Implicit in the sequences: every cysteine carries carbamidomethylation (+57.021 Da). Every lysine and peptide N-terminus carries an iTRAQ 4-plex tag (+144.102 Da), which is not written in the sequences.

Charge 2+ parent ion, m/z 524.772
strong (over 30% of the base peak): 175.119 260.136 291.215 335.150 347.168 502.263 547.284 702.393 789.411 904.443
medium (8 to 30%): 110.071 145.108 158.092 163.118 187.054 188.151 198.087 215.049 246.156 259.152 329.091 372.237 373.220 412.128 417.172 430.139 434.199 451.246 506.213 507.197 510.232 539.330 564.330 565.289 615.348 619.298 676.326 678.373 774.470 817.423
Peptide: DLELSGDR - 0.99
Matched intensity: 40%
Bond coverage: 6 of 7
From protein: Homocysteine-responsive endoplasmic reticulum-resident ubiquitin-like domain member 1 protein (Herpud1, Q9JJK5)
Protein positions: 23-30
Species: Mus musculus
Order not fixed by the main ion series: G6-D7
Identified fragments:
- y1, 175.12
- y3, 347.17
- y4, 434.20
- y5, 547.28
- y6, 676.33
- y7, 789.41
- b1, 260.14
- b2, 373.22
- b3, 502.26
- b4, 615.35
- y1-NH3, 158.09
- y4-NH3, 417.17
- tag ion, 145.11

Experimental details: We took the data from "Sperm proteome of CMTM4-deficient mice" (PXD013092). The sample was obtained from Mus musculus. The sample: material: sperm; itraq mix: Cmtm4 knockout and wild type. Proteolytic enzyme: trypsin. Recorded on Q Exactive.